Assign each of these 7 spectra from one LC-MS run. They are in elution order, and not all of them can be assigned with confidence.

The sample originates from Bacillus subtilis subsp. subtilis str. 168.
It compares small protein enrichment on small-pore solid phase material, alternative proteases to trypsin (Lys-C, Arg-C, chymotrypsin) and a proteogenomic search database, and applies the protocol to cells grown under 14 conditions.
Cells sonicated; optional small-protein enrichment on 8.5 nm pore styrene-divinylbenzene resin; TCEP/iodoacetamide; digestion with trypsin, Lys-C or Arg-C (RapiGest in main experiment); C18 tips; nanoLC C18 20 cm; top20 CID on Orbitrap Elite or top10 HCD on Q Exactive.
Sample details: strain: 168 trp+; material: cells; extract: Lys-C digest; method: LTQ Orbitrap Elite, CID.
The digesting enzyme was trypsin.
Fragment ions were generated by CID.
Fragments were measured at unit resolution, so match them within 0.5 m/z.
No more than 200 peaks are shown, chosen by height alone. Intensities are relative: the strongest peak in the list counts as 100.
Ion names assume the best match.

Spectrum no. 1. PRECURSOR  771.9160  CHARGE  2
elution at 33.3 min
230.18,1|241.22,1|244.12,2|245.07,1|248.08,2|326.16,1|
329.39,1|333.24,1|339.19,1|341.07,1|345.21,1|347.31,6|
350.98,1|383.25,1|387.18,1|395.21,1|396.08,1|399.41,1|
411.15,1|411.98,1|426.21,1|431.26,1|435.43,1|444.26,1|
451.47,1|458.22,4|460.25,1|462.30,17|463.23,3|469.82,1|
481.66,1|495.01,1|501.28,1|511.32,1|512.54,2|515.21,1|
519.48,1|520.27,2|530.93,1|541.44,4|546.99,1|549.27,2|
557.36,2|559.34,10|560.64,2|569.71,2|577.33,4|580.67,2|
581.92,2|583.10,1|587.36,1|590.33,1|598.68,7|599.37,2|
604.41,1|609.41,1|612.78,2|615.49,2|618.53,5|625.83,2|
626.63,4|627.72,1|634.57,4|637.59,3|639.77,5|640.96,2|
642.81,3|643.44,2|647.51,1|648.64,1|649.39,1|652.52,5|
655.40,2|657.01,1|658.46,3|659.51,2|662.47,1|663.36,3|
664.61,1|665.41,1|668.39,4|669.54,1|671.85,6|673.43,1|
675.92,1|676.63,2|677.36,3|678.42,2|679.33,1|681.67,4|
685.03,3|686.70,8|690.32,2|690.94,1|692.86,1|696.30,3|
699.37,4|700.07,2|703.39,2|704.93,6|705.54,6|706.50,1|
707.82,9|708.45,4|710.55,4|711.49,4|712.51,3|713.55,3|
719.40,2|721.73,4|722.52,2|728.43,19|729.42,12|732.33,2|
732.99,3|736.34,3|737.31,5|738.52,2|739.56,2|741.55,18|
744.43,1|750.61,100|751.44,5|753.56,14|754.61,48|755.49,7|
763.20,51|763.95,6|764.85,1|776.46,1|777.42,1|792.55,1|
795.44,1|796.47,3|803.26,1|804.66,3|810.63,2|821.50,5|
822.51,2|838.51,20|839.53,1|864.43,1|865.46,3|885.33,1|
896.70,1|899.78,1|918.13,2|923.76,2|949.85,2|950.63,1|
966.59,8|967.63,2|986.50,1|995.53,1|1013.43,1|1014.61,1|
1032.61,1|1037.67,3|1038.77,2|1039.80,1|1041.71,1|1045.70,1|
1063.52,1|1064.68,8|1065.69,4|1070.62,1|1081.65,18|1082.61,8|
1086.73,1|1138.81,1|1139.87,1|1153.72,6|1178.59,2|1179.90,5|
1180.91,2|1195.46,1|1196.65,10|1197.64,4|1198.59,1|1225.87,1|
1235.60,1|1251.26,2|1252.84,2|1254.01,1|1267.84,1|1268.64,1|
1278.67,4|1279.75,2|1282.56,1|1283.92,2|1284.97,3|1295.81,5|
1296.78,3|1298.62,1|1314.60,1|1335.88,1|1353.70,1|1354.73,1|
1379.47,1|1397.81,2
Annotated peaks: 347.31 [y3] | 462.30 [y4] | 577.33 [y5] | 705.54 [y6] | 838.51 [b9] | 966.59 [b10] | 1081.65 [b11] | 1196.65 [b12] | 1295.81 [b13] | 559.34 [y5-H2O] | 821.50 [b9-NH3] | 1064.68 [b11-NH3] | 1278.67 [b13-NH3] | 763.20 [parent-H2O 2+] | 463.23 [y4 M+1] | 706.50 [y6 M+1] | 822.51 [b9-NH3 M+1] | 839.53 [b9 M+1] | 967.63 [b10 M+1] | 1065.69 [b11-NH3 M+1] | 1082.61 [b11 M+1] | 1197.64 [b12 M+1] | 1279.75 [b13-NH3 M+1] | 1296.78 [b13 M+1]
Match: (carb)-GTGPGGRIVKDDVTK - 85%
Matched intensity: 27%; Bond coverage: 5 of 14; Protein match: Dihydrolipoyllysine-residue acetyltransferase component of acetoin cleaving system (acoC, O31550); Location: 139-153

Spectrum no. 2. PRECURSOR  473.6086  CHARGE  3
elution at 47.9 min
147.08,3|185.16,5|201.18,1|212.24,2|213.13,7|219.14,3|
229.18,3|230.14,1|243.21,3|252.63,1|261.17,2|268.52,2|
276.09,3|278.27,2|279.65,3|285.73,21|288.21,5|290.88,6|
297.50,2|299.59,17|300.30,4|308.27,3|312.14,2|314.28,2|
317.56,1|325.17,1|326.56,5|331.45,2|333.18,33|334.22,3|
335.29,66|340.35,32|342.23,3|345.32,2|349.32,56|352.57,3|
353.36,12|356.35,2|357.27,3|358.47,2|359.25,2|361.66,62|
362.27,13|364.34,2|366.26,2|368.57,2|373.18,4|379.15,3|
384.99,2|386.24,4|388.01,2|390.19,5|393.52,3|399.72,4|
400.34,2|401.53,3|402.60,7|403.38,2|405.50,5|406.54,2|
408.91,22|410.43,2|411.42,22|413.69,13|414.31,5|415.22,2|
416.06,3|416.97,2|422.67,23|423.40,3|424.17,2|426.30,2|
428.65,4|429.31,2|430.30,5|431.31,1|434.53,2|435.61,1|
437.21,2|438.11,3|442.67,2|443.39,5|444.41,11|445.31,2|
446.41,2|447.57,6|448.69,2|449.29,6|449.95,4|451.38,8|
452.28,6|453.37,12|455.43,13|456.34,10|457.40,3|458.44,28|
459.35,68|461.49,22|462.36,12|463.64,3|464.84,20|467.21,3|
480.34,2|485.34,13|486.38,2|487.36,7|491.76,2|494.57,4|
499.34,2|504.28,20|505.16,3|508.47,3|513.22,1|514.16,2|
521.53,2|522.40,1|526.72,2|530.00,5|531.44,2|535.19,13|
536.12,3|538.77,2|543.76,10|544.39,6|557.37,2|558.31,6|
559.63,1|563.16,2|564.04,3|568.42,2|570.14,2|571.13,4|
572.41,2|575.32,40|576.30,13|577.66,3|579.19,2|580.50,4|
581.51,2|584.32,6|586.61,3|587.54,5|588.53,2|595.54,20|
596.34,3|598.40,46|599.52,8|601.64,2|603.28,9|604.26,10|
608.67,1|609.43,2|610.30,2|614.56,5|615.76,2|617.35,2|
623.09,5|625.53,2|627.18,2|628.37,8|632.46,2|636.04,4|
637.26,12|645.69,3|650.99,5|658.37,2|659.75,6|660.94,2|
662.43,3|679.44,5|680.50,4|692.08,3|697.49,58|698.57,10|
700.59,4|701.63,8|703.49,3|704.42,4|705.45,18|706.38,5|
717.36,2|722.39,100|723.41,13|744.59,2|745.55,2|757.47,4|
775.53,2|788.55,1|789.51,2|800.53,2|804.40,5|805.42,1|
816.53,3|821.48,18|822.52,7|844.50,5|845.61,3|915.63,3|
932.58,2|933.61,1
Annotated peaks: 147.08 [y1] | 333.18 [y3] | 504.28 [y4] | 575.32 [y5] | 722.39 [y6] | 361.66 [y6 2+] | 821.48 [y7] | 411.42 [y7 2+] | 595.54 [y10 2+] | 386.24 [b3] | 485.34 [b4] | 598.40 [b5] | 697.49 [b6] | 349.32 [b6 2+] | 844.50 [b7] | 422.67 [b7 2+] | 915.63 [b8] | 458.44 [b8 2+] | 543.76 [b9 2+] | 637.26 [b11 2+] | 340.35 [b6-H2O 2+] | 486.38 [b4 M+1] | 505.16 [y4 M+1] | 576.30 [y5 M+1] | 599.52 [b5 M+1] | 698.57 [b6 M+1] | 723.41 [y6 M+1] | 822.52 [y7 M+1] | 845.61 [b7 M+1]
Match: TQRVLVFAK(carb)GEK - 90%
Matched intensity: 44%; Bond coverage: 9 of 11; Protein match: Large ribosomal subunit protein uL1 (rplA, Q06797); Location: 72-83

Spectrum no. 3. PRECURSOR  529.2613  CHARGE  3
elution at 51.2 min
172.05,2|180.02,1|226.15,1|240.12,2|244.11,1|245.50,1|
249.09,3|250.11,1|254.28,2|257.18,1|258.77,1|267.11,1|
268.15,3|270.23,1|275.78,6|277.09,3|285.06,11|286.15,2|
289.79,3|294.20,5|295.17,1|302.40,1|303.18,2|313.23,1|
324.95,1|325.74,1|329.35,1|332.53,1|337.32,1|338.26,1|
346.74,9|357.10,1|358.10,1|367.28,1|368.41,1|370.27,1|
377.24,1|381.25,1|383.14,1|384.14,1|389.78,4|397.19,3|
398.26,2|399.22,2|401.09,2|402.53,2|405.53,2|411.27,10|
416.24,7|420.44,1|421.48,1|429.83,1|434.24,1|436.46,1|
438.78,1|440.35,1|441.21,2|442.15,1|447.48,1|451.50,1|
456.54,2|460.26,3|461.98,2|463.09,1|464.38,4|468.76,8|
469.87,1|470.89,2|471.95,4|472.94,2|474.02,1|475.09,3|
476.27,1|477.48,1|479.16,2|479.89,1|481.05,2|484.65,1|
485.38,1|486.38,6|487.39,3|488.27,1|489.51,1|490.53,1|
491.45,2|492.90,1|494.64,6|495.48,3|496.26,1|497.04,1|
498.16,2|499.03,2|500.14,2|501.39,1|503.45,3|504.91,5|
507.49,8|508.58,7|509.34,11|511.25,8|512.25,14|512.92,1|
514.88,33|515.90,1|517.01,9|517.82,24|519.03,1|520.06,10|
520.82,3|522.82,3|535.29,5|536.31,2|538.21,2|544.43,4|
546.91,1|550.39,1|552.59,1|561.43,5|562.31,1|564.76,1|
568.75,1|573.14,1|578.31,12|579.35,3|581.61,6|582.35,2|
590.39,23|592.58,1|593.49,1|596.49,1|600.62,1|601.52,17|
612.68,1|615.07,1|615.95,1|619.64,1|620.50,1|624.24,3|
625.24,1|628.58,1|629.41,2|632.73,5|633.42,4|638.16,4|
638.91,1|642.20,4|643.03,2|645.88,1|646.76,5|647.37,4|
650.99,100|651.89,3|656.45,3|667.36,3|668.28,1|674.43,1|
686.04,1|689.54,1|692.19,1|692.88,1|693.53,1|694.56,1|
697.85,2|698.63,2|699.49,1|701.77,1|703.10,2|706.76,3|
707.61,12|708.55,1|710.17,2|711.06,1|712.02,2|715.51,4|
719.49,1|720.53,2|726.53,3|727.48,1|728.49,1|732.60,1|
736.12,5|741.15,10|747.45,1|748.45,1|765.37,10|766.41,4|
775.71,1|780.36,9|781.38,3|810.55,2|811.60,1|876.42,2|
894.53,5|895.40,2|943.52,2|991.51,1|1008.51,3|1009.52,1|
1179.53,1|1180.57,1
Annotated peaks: 294.20 [y2] | 464.38 [y4] | 535.29 [y5] | 765.37 [y7] | 894.53 [y8] | 1008.51 [y9] | 504.91 [y9 2+] | 715.51 [y12 2+] | 441.21 [b3] | 578.31 [b4] | 346.74 [b5 2+] | 411.27 [b6 2+] | 468.76 [b7 2+] | 590.39 [b10 2+] | 646.76 [b11 2+] | 720.53 [b12 2+] | 285.06 [a2] | 442.15 [b3 M+1] | 536.31 [y5 M+1] | 579.35 [b4 M+1] | 766.41 [y7 M+1] | 895.40 [y8 M+1] | 1009.52 [y9 M+1]
Match: (carb)-IRQHNEDDAGIFK - 85%
Matched intensity: 19%; Bond coverage: 11 of 12; Protein match: Protein phosphatase PrpC (prpC, O34779); Location: 12-24

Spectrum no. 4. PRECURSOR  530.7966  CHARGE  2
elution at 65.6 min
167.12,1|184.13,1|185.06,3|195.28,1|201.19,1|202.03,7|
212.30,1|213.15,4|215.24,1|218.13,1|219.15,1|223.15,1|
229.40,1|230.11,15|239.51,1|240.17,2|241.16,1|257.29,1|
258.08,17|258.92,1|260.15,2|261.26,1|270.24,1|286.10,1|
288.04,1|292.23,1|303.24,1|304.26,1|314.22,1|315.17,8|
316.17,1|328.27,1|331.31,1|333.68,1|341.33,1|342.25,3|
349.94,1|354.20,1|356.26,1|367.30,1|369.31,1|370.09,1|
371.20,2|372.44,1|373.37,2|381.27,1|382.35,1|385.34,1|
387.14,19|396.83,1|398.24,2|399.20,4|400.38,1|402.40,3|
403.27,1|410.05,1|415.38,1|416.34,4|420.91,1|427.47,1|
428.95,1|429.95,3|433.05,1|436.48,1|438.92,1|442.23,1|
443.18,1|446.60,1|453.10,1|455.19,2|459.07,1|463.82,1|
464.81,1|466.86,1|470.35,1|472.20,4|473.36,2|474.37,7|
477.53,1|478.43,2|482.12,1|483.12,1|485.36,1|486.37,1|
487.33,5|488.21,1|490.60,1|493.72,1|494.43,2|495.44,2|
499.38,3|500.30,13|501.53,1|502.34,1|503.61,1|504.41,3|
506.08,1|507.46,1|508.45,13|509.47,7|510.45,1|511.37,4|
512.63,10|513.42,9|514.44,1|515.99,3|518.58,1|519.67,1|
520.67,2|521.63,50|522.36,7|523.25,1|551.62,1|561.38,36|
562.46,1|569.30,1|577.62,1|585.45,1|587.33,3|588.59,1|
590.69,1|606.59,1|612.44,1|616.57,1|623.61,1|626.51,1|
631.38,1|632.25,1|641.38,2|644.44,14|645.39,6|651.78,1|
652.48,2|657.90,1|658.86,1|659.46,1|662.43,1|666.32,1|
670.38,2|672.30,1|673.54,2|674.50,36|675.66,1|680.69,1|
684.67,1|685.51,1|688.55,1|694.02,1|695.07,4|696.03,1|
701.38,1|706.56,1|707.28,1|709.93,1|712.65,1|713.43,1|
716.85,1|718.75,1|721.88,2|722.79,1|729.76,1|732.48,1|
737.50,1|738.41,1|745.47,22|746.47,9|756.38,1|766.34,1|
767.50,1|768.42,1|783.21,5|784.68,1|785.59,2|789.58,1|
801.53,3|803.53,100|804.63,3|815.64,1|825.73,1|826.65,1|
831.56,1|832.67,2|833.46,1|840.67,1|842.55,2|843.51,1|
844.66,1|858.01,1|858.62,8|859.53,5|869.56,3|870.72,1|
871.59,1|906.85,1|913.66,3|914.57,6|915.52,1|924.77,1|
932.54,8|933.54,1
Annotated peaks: 260.15 [y2] | 373.37 [y3] | 474.37 [y4] | 561.38 [y5] | 674.50 [y6] | 803.53 [y7] | 402.40 [y7 2+] | 932.54 [y8] | 258.08 [b2] | 387.14 [b3] | 500.30 [b4] | 587.33 [b5] | 801.53 [b7] | 785.59 [y7-H2O] | 230.11 [a2] | 521.63 [parent-H2O 2+] | 562.46 [y5 M+1] | 675.66 [y6 M+1] | 804.63 [y7 M+1] | 933.54 [y8 M+1]
Match: (cam)-AEEISTLIK - 60% / AE(cam)EISTLIK - 5%

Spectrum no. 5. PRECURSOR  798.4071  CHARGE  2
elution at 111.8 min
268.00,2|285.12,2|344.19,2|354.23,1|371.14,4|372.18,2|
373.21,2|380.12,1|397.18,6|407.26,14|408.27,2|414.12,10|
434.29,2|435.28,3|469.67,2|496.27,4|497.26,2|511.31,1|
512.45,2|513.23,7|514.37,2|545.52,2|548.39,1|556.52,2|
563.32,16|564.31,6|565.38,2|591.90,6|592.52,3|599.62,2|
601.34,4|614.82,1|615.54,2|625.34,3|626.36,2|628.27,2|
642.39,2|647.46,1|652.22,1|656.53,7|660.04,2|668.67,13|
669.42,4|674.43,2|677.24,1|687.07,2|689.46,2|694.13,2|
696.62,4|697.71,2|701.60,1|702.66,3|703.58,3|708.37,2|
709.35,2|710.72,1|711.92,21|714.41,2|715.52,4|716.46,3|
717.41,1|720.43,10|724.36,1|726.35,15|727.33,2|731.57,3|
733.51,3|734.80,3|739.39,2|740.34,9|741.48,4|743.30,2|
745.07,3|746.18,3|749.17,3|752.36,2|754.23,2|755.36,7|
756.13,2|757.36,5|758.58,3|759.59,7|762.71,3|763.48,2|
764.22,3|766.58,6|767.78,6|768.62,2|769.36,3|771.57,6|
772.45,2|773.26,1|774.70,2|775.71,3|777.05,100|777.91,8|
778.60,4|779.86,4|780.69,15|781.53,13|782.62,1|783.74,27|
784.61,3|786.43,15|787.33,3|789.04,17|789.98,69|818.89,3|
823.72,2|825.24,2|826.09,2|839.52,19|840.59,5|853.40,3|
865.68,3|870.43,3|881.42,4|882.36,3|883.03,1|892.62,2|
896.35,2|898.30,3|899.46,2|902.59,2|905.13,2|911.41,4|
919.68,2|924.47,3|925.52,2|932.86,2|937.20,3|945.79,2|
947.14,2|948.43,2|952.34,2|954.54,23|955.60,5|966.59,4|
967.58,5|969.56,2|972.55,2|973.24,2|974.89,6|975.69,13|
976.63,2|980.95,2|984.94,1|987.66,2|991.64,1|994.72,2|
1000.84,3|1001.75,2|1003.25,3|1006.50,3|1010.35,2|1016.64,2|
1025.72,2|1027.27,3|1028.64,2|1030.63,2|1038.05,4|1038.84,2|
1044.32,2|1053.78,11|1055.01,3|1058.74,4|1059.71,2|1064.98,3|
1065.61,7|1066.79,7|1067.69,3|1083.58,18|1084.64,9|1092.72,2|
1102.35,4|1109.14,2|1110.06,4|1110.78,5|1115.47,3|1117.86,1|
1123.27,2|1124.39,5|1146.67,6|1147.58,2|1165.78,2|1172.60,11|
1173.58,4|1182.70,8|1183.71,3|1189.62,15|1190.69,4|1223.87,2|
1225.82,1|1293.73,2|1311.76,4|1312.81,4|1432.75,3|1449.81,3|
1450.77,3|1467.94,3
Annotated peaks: 407.26 [y3] | 563.32 [y4] | 726.35 [y5] | 839.52 [y6] | 954.54 [y7] | 1083.58 [y8] | 1182.70 [y9] | 1311.76 [y10] | 720.43 [y11 2+] | 285.12 [b2] | 414.12 [b3] | 513.23 [b4] | 757.36 [b6] | 870.43 [b7] | 1189.62 [b9] | 1449.81 [b11] | 708.37 [y5-H2O] | 1065.61 [y8-H2O] | 397.18 [b3-NH3] | 496.27 [b4-NH3] | 625.34 [b5-NH3] | 740.34 [b6-NH3] | 853.40 [b7-NH3] | 1172.60 [b9-NH3] | 1432.75 [b11-NH3] | 408.27 [y3 M+1] | 497.26 [b4-NH3 M+1] | 514.37 [b4 M+1] | 564.31 [y4 M+1] | 727.33 [y5 M+1] | 741.48 [b6-NH3 M+1] | 840.59 [y6 M+1] | 955.60 [y7 M+1] | 1084.64 [y8 M+1] | 1173.58 [b9-NH3 M+1] | 1183.71 [y9 M+1] | 1190.69 [b9 M+1] | 1312.81 [y10 M+1]
Match: (carb)-LQEVEDLYRPYK - 85%
Matched intensity: 28%; Bond coverage: 10 of 11; Protein match: Uncharacterized protein YdcI (ydcI, O31489); Location: 98-109

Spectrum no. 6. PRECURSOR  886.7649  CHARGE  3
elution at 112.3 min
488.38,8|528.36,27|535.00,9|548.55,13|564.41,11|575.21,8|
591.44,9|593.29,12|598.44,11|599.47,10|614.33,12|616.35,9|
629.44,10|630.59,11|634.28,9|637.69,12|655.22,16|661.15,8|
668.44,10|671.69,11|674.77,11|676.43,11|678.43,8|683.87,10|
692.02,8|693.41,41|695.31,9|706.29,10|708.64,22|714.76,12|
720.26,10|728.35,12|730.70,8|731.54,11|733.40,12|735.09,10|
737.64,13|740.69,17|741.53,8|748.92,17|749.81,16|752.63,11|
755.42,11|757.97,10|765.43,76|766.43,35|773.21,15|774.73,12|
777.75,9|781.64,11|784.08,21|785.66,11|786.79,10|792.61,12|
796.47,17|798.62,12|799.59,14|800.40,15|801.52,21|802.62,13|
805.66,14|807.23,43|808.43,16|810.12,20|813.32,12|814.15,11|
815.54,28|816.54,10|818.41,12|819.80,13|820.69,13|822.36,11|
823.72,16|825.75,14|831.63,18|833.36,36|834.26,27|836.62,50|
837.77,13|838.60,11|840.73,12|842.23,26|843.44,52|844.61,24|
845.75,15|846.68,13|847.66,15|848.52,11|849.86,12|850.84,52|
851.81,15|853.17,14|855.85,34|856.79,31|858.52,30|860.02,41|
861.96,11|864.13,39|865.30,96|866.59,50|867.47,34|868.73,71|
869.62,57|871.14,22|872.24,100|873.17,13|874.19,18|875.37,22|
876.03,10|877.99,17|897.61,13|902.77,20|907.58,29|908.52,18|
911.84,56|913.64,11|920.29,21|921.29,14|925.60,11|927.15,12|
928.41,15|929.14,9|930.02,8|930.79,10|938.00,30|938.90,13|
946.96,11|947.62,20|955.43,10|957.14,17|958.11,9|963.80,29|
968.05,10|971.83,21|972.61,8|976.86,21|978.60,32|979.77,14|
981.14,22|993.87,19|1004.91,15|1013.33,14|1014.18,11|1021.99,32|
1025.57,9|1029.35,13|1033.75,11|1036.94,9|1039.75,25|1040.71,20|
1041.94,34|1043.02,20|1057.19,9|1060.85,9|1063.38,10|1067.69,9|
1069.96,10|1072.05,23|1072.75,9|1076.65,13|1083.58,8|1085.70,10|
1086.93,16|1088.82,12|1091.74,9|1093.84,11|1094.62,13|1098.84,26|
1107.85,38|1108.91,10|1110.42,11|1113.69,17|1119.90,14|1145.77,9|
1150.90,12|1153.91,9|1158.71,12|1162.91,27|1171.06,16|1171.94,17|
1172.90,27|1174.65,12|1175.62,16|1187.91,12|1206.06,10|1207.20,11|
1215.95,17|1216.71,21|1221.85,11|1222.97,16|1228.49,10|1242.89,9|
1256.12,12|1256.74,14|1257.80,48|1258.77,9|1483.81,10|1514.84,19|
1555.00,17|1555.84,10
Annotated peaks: 593.29 [y5] | 765.43 [y7] | 907.58 [y9] | 978.60 [y10] | 1091.74 [y11] | 1021.99 [y20 2+] | 1107.85 [y22 2+] | 911.84 [b18 2+] | 1033.75 [b21 2+] | 836.62 [y8 or y16 2+] | 766.43 [y7 M+1] | 908.52 [y9 M+1] | 979.77 [y10 M+1]
Match: N(deam)SIEATDGTPAHLQMLAAAGDFEGLK - 55% / NSIEATDGTPAHLQ(deam)MLAAAGDFEGLK - 20% / NSIEATDGTPAHLQMLAAAGDFEGLK selected as M+1 - 10%
Protein match: Surfactin synthase subunit 1 (srfAA, P27206); Location: 691-716

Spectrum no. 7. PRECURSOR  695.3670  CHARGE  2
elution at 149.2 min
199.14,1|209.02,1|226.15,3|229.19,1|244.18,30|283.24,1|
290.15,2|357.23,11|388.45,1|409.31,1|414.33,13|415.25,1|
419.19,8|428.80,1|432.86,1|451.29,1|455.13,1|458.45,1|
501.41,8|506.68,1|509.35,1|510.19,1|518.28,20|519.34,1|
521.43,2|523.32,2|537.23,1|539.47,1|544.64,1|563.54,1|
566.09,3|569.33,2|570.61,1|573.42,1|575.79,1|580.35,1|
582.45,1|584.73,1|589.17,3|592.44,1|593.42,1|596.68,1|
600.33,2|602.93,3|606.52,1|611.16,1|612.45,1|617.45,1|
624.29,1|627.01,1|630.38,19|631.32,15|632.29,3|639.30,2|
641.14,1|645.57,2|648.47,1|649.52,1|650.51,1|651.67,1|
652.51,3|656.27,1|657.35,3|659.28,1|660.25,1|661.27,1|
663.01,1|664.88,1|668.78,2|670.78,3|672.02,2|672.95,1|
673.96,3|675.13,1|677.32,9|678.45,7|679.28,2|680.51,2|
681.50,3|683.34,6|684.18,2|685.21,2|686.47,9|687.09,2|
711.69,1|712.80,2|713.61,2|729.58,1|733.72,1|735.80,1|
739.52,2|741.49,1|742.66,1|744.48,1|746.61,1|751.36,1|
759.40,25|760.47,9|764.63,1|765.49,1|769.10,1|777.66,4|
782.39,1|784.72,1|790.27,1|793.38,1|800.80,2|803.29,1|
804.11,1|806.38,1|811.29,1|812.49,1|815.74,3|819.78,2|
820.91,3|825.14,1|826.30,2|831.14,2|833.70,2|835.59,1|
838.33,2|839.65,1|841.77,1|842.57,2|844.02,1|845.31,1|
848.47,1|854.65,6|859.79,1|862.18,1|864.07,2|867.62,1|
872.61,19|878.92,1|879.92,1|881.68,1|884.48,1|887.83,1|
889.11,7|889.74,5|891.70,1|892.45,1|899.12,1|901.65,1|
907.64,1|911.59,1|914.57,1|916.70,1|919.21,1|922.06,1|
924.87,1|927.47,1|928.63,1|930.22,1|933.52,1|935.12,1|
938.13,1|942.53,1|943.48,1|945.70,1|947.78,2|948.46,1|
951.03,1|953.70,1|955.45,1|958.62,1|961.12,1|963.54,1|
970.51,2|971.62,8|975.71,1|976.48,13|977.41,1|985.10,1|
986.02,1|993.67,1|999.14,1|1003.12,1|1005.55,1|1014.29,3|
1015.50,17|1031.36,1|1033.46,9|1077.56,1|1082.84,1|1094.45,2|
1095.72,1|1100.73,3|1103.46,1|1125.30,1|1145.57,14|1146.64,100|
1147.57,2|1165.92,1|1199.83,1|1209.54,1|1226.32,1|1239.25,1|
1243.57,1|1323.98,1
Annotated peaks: 244.18 [y2] | 357.23 [y3] | 414.33 [y4] | 501.41 [y5] | 630.38 [y6] | 759.40 [y7] | 872.61 [y8] | 971.62 [y9] | 1100.73 [y10] | 290.15 [b2] | 419.19 [b3] | 518.28 [b4] | 631.32 [b5] | 976.48 [b8] | 1033.46 [b9] | 1146.64 [b10] | 226.15 [y2-H2O] | 1015.50 [b9-H2O] | 686.47 [parent-H2O 2+] | 415.25 [y4 M+1] | 519.34 [b4 M+1] | 632.29 [b5 M+1] | 977.41 [b8 M+1] | 1147.57 [b10 M+1]
Match: (carb)-FVEVLEESGLPK - 90%
Matched intensity: 55%; Bond coverage: 9 of 11; Protein match: 1-pyrroline-5-carboxylate dehydrogenase 2 (putC, P94391); Location: 217-228